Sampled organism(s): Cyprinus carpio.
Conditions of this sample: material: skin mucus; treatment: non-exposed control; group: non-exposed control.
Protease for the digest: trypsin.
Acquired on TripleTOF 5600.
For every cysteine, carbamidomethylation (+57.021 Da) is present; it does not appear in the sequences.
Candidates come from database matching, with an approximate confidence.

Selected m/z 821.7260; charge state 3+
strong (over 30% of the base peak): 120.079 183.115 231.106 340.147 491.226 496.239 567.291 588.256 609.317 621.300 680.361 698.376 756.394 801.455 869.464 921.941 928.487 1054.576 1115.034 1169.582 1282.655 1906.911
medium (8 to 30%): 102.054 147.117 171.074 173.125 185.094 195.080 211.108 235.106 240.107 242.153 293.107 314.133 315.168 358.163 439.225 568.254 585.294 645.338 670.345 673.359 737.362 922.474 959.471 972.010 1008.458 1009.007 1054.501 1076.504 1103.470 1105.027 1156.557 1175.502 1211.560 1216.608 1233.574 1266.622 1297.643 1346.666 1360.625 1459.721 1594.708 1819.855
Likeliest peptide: FSPDGNRYASAGADGQIFLYEGK (90%)
Modified residues: none | Molecular formula: C110H159N29O36 | Calculated mass: 2462.1503 Da | Backbone bonds with an ion: 10 of 22
Explained peaks: y6 (756.394), y4 (496.239), y21++ (1115.034), y10 (1169.582), y5 (609.317), y9 (1054.576), F immonium (120.079), y7 (869.464), y3-H2O (315.168), b9 (1008.458), y12 (1297.643), y10++ (585.294), y19++ (1009.007), E immonium (102.054), b2 (235.106), y4-NH3++ (240.107), b16 (1594.708)